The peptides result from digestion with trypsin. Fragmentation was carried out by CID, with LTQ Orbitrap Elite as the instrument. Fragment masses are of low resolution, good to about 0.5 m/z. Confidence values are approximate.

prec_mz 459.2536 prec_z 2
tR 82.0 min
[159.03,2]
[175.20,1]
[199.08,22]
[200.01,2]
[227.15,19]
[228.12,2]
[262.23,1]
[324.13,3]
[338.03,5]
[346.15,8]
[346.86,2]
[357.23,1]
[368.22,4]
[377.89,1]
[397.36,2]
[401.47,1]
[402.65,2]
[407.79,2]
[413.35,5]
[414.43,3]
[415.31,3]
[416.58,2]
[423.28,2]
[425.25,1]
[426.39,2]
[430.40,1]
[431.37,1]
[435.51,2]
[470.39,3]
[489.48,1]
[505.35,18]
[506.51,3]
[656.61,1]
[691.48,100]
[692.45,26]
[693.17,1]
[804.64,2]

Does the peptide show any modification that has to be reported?
Modifications to report: none.

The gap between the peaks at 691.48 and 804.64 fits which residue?
Peak-to-peak difference 113.16; matches leucine or isoleucine (L/I), residue mass 113.08.

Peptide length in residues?
Residues: 7.

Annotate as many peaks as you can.
175.20: y1
227.15: b2
262.23: y2
346.15: y5++
413.35: b3
470.39: b4
505.35: y4
506.51: y4 13C
691.48: y5
692.45: y5 13C
804.64: y6

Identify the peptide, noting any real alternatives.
{"IIWGWSR": 0.99}